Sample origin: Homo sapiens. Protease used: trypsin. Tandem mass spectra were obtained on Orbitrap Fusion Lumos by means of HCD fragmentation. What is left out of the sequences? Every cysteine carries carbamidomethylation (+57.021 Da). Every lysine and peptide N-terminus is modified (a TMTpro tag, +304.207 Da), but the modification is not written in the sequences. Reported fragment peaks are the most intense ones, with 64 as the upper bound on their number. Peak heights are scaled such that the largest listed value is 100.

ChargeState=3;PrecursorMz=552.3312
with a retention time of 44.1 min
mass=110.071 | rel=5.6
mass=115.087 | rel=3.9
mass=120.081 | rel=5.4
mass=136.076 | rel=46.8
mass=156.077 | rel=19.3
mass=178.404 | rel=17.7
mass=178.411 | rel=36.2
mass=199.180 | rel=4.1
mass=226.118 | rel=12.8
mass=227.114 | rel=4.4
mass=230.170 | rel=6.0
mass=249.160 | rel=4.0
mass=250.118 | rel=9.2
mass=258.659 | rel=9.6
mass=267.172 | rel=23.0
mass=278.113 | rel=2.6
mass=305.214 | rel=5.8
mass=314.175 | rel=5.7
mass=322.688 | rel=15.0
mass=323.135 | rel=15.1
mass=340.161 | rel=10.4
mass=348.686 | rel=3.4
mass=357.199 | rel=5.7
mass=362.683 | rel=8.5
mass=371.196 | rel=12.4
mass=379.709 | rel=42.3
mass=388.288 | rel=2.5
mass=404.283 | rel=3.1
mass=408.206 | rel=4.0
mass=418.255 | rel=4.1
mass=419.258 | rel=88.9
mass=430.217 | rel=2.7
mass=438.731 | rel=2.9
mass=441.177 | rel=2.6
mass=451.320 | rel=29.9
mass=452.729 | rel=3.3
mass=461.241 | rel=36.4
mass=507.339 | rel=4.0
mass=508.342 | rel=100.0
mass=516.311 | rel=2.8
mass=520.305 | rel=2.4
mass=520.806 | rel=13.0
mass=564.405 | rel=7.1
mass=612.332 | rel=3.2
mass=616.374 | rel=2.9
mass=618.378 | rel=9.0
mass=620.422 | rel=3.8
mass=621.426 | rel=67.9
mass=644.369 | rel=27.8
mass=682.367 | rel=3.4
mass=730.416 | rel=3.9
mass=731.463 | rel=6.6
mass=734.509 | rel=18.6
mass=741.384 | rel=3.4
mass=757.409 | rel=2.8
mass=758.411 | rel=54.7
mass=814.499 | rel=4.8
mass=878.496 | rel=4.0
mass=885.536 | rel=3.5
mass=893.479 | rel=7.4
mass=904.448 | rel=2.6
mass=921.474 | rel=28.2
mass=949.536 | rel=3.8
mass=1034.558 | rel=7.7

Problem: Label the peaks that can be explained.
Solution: y1+ +K = 451.320; y2+ +G = 508.342; y3+ +L = 621.426; y4+ +L = 734.509; b1+ +N = 419.258; b2+ +P = 516.311; b3+ +Q = 644.369; b4+ +N = 758.411; b5+ +Y = 921.474; b6+ +L = 1034.558; b4-NH3+ = 741.384; b5-NH3+ = 904.448; a3+ = 616.374; a4+ = 730.416; a5+ = 893.479; int. PQ = 226.118; int. NY-CO = 250.118; int. NY = 278.113; int. PQN = 340.161; imm(Y) = 136.076; cleaved tag = 305.214

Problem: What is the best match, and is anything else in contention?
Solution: NPQNYLLGK - 99%

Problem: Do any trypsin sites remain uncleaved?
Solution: It has none.

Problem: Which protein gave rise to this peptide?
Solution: Ras-associated and pleckstrin homology domains-containing protein 1 (RAPH1, Q70E73), residues 362 to 370.